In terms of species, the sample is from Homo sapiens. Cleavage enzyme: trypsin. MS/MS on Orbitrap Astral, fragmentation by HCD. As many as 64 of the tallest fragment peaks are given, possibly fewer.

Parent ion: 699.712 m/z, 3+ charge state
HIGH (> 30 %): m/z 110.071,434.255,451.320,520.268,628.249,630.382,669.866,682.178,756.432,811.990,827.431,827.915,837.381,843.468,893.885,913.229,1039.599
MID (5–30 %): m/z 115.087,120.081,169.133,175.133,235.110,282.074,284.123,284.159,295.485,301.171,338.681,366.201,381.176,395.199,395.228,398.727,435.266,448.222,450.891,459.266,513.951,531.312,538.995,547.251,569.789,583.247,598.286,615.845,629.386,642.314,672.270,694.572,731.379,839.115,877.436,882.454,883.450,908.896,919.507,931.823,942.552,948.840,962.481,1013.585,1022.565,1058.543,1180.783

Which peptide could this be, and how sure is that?
- (+304.21)-EPVANQDPVSPSLVQGR (prob. 99%)

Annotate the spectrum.
y4 459.266, y7 756.432, y8 843.468, y9 942.552, y10 1039.599, b1 434.255, b2 531.312, b3 630.382, b7 1058.543, y10-NH3 1022.565, internal PVS 284.159

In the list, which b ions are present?
b1, b2, b3 and b7.

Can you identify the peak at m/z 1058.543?
You are looking at b7 at m/z 1058.543, which corresponds to the first 7 residues (EPVANQD), charge 1+.